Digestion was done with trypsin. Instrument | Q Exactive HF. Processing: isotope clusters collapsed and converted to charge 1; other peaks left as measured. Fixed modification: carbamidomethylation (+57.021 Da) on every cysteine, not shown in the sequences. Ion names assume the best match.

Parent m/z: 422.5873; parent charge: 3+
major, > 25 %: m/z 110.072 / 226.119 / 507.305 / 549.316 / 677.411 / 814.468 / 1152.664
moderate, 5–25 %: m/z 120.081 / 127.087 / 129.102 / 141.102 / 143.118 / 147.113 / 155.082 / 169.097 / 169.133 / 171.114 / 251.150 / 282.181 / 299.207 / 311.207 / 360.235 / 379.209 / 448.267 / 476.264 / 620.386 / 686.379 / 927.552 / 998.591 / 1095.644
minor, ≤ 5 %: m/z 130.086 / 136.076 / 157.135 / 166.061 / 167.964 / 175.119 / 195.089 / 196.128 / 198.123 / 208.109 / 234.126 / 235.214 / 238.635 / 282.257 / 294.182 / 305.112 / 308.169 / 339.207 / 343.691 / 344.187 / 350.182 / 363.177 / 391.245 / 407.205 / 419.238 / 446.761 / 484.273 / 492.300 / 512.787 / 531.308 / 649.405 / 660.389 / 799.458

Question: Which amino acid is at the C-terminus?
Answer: The residue is lysine (K).

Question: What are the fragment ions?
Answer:
- y1 +K, 147.113
- y3 +GR, 360.235
- y4 +F, 507.305
- y5 +L, 620.386
- y6 +G, 677.411
- y7 +H, 814.468
- y8 +L, 927.552
- y9 +A, 998.591
- y10 +P, 1095.644
- y11 +G, 1152.664
- b2 +IG, 171.114
- b4 +PA, 339.207
- y1-H2O, 129.102
- y1-NH3, 130.086
- y6-NH3, 660.389
- a2, 143.118
- a4, 311.207
- internal GP-CO, 127.087
- internal PA-CO, 141.102
- internal GP, 155.082
- internal PA, 169.097
- internal HG, 195.089
- internal GPA, 226.119
- internal LH, 251.150
- internal PAL, 282.181
- internal LHG, 308.169
- internal ALHG, 379.209
- internal PALH, 419.238
- internal PALHG, 476.264
- H immonium, 110.072
- F immonium, 120.081

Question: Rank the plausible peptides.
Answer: IGPALHGLFGRK 99%

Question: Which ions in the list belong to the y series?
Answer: y1, y3, y4, y5, y6, y7, y8, y9, y10 and y11.

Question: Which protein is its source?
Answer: Cytochrome c (BJF96_g4246, A0A2J8FGF0), residues 31 to 42.